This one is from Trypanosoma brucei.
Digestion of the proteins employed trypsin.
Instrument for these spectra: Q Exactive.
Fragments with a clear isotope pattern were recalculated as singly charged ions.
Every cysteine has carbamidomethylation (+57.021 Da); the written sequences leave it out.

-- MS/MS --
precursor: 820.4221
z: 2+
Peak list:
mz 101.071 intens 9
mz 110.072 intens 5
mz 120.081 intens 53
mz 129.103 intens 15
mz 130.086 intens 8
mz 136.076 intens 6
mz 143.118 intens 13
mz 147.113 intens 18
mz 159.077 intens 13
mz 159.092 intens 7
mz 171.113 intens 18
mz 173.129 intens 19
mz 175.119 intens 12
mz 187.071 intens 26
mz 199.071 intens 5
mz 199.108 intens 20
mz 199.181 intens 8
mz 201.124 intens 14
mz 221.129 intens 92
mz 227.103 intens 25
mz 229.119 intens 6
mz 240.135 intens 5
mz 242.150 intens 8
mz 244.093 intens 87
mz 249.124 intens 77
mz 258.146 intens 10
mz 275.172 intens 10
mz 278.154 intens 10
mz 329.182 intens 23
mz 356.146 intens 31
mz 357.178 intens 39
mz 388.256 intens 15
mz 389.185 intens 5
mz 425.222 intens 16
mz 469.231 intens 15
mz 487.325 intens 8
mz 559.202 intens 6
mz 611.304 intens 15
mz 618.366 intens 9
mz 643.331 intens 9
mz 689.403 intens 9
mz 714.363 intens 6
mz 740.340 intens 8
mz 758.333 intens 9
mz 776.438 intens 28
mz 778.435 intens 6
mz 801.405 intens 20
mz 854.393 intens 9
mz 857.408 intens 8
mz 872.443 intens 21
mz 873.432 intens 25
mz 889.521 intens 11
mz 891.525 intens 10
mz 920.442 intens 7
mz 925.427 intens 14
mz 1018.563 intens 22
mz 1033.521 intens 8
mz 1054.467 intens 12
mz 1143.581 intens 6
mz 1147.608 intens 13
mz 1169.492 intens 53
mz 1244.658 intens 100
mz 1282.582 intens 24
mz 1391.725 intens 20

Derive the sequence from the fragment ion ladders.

The 2+ precursor at m/z 820.4221 corresponds to a neutral mass of 1638.830 Da.

y series, C-terminal residue first, counted from water plus a proton (19.018):
y1 147.113: +128.095 = K
y2 275.172: +128.059 = Q
y3 388.256: +113.084 = L/I
y4 487.325: +99.069 = V
y5 618.366: +131.041 = M
y6 689.403: +71.037 = A
y7 776.438: +87.035 = S
y8 889.521: +113.083 = L/I
y9 1018.563: +129.042 = E
y10 1147.608: +129.045 = E
y11 1244.658: +97.050 = P
y12 1391.725: +147.067 = F
Taking the last y ion from MH+ leaves 248.11 = a gap that may be F + T (this step gives no order)

Together the steps give [248.11 Da]FPEELSAMVLQK, with each open stretch written as its mass. I and L are not distinguished.

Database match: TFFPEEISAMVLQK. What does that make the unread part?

248.11 = TF (calculated 248.116)
Peptide mass: 1638.833 Da (calculated).

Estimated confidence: 99%
Matched peaks:
| m/z | ion |
|---|---|
| 101.071 | Imm-Q |
| 120.081 | Imm-F |
| 129.103 | y1-H2O+ |
| 130.086 | y1-NH3+ |
| 147.113 | y1+ |
| 159.077 | internal SA |
| 173.129 | internal IS-CO |
| 199.108 | internal PE-CO |
| 201.124 | internal IS |
| 221.129 | a2+ |
| 227.103 | internal PE |
| 242.150 | internal LQ |
| 249.124 | b2+ |
| 258.146 | y2-NH3+ |
| 275.172 | y2+ |
| 356.146 | internal PEE |
| 388.256 | y3+ |
| 389.185 | internal SAMV |
| 469.231 | internal PEEI |
| 487.325 | y4+ |
| 618.366 | y5+ |
| 689.403 | y6+ |
| 776.438 | y7+ |
| 889.521 | y8+ |
| 1018.563 | y9+ |
| 1147.608 | y10+ |
| 1244.658 | y11+ |
| 1391.725 | y12+ |